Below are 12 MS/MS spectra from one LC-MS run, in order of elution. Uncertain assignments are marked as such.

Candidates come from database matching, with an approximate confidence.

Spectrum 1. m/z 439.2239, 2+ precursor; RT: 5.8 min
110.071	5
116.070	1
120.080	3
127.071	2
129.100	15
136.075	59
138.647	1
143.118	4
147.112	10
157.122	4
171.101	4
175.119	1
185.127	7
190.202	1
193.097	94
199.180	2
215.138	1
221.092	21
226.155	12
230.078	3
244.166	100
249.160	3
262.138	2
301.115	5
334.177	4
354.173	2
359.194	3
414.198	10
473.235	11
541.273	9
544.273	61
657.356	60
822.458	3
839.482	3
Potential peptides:
1. YGIDANPK	50%
2. none of these	50%
Peak annotations: Imm-Y (136.08) | y1 (147.11) | a2 (193.10) | b2 (221.09) | y2-18 (226.16) | y2 (244.17) | internal DAN (301.12) | b3 (334.18) | internal IDAN (414.20) | y5 (544.27) | y6 (657.36)

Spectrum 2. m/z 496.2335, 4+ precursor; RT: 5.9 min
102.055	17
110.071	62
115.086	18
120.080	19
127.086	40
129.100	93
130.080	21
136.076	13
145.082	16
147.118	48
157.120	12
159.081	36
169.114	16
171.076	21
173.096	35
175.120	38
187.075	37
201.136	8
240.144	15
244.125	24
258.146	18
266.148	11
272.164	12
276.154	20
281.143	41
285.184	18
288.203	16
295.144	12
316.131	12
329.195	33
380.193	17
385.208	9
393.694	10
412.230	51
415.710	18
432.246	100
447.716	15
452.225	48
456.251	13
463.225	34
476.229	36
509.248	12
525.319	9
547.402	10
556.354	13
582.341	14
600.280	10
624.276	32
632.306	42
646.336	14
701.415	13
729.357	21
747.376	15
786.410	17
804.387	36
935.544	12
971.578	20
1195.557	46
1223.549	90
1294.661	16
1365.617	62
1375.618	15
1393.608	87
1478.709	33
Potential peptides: unknown

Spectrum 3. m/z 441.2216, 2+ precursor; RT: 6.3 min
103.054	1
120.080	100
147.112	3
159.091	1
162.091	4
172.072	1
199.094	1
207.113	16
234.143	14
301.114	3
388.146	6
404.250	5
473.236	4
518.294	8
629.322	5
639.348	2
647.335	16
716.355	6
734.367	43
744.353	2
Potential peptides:
1. FSENGISK	98%
Mods: none
Peak annotations: Imm-F (120.08) | y1 (147.11) | internal NG (172.07) | a2 (207.11) | y2 (234.14) | internal ENG (301.11) | internal SENG (388.15) | y4 (404.25) | y5 (518.29) | y6-18 (629.32) | y6 (647.34) | y7-18 (716.36) | y7 (734.37)

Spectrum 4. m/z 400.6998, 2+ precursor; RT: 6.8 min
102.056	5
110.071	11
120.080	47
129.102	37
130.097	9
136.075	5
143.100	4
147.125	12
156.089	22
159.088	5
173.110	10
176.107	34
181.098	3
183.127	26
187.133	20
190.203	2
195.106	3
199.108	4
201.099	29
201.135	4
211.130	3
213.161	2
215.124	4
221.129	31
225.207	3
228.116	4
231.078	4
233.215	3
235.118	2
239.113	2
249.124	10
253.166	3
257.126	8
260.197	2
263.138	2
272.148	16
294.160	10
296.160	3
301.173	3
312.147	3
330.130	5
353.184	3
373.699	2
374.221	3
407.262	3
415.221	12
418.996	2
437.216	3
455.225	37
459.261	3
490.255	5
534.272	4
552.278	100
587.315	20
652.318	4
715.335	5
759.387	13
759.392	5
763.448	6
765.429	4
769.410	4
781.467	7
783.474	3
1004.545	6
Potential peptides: no confident match

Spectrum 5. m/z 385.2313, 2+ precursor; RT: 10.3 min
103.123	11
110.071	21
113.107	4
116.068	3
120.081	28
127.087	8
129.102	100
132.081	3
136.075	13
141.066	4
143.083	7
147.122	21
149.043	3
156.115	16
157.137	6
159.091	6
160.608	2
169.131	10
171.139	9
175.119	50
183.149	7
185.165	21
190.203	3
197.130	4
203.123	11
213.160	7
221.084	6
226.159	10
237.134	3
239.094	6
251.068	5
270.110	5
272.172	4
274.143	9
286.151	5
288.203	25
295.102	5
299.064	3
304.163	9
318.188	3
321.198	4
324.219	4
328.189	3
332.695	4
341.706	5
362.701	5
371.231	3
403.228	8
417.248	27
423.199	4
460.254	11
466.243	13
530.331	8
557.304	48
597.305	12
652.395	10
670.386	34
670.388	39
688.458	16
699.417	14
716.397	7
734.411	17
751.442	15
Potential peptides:
1. IVPGDLR	80%
2. none of these	20%
Peak annotations: y1 (175.12) | a2 (185.17) | b2 (213.16) | internal PGD (270.11) | y2 (288.20) | y3 (403.23) | y4 (460.25) | y5 (557.30)

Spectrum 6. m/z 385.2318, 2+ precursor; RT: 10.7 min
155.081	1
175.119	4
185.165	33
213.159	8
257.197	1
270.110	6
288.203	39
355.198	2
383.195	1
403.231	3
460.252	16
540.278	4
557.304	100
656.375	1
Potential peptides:
1. IVPGDLR	98%
Mods: none
Peak annotations: internal PG (155.08) | y1 (175.12) | a2 (185.17) | b2 (213.16) | internal PGD (270.11) | y2 (288.20) | internal PGDL (383.20) | y3 (403.23) | y4 (460.25) | y5-17 (540.28) | y5 (557.30) | y6 (656.38)

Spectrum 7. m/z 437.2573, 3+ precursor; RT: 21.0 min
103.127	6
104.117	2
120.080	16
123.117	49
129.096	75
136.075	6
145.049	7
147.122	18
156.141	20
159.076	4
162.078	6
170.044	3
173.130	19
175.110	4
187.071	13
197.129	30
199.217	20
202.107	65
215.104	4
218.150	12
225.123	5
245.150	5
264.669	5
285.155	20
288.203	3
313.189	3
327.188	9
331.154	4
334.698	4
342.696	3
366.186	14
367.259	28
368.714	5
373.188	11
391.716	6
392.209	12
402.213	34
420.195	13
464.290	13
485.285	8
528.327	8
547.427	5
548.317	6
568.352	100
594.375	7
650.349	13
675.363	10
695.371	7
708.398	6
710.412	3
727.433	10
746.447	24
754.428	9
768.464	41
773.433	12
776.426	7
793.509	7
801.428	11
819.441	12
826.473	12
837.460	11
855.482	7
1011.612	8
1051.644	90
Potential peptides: unassigned

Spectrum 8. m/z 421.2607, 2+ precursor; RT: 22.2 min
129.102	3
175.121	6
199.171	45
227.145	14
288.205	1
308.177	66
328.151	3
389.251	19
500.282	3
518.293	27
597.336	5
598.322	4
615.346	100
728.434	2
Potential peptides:
1. LLPETLR	99%
Mods: none
Peak annotations: y1 (175.12) | y2 (288.21) | y5^2 (308.18) | internal PET (328.15) | y3 (389.25) | y4-18 (500.28) | y4 (518.29) | y5-18 (597.34) | y5-17 (598.32) | y5 (615.35) | y6 (728.43)

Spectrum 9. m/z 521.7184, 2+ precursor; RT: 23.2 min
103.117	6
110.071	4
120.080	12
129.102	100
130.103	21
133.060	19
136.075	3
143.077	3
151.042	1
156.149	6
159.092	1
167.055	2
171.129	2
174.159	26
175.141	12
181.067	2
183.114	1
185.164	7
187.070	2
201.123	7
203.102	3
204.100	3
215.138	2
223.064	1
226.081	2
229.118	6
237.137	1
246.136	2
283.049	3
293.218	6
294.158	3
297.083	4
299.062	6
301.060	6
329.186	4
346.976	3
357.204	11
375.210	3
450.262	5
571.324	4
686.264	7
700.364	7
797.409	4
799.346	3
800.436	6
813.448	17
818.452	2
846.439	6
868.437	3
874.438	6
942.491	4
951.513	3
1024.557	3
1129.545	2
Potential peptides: unassigned

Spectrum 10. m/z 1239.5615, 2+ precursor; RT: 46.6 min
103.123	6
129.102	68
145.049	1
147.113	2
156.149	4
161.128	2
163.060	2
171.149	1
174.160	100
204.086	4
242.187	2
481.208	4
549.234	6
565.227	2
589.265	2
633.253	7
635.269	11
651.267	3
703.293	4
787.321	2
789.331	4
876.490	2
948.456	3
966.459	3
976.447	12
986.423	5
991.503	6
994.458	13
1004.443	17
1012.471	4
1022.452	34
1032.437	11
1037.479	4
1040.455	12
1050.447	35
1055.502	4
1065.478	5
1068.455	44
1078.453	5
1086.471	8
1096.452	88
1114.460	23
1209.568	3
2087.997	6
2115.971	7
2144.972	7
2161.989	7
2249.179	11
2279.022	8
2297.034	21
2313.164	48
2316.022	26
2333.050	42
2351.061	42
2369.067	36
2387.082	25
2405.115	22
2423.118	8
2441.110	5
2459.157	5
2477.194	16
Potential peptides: none found

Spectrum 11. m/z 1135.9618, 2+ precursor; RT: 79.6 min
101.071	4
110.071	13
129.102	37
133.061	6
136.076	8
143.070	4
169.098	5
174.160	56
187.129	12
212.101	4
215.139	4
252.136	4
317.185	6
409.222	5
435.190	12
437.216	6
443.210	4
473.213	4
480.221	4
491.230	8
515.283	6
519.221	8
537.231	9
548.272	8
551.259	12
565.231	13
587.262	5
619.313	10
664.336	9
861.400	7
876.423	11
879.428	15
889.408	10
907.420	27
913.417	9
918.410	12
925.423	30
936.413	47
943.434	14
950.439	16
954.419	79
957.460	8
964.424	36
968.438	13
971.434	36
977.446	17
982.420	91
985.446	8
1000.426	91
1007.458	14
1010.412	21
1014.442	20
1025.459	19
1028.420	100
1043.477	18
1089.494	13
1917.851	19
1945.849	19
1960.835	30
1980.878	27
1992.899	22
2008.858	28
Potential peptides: none found

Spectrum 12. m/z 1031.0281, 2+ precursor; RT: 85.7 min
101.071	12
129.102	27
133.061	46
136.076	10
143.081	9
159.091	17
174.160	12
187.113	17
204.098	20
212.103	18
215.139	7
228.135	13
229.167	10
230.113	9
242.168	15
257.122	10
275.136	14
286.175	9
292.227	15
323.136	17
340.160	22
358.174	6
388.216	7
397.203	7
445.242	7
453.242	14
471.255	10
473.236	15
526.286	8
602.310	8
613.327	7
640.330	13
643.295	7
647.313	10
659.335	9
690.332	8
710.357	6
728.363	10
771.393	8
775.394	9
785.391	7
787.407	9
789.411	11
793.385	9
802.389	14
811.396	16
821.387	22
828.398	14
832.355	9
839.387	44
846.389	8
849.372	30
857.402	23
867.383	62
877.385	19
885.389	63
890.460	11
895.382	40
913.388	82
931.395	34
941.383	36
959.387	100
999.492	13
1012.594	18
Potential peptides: no reliable match

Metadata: Digestion was done with trypsin.